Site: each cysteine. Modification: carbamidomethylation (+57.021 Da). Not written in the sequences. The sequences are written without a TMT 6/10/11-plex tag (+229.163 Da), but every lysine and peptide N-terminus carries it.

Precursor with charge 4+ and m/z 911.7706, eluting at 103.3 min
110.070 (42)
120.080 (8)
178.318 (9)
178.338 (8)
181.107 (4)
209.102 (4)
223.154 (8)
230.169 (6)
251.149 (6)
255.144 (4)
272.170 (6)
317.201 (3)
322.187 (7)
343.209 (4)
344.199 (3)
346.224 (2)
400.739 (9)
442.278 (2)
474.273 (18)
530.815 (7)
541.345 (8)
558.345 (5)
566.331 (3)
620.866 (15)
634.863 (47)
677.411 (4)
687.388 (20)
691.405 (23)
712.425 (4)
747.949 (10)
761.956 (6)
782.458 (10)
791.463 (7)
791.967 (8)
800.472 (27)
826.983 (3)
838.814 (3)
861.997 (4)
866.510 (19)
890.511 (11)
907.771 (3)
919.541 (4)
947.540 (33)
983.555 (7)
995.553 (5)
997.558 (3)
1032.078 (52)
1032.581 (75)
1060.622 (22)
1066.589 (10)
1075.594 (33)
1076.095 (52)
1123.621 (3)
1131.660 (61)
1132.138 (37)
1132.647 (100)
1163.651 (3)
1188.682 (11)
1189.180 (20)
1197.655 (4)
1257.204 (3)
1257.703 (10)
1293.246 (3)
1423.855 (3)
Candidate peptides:
* SLQELFLAHILSPWGAEVKAEPVEVVAPR (confidence 0.99)
Modifications: only the fixed ones
Chemical formula: C164[13C]8H273N39[15N]2O45
Intensity explained: 78%
Protein: Poly [ADP-ribose] polymerase 1 (PARP1, P09874)
Organism: Homo sapiens
Observed mass: 3643.053 Da
Stretches of unproven order: L2-Q3, A16-E17, P22-E24, P28-R29
Assignments: 110.07 H immonium, 120.08 F immonium, 181.11 int. AH-CO, 209.10 int. AH, 223.15 int. HI-CO, 230.17 cleaved tag, 251.15 int. HI, 255.14 y2-NH3, 272.17 y2, 317.20 b1, 322.19 int. LAH, 343.21 y3, 442.28 y4, 541.35 y5, 558.35 b3, 634.86 b9^2, 687.39 b4, 691.41 b10^2, 712.43 y11^2, 747.95 b11^2, 761.96 y12^2, 782.46 b5-H2O, 791.46 b12^2, 791.97 b12^2 M+1, 800.47 b5, 862.00 y14^2, 866.51 y8, 890.51 y15^2, 919.54 a6, 947.54 b6, 983.56 y16^2, 995.55 y9, 1032.08 y17^2, 1032.58 y17^2 M+1, 1060.62 b7, 1066.59 y10, 1075.59 y18^2, 1076.10 y18^2 M+1, 1123.62 y19-NH3^2, 1131.66 b8, 1132.14 y19^2, 1188.68 y20^2, 1189.18 y20^2 M+1, 1257.20 y21^2, 1423.86 y11

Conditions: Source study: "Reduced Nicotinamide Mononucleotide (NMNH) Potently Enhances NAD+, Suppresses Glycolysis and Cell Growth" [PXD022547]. In terms of species, the sample is from Homo sapiens. The sample: material: cultured cells. The digestion used trypsin. The instrument in this experiment was Orbitrap Fusion Lumos; ions were fragmented by HCD.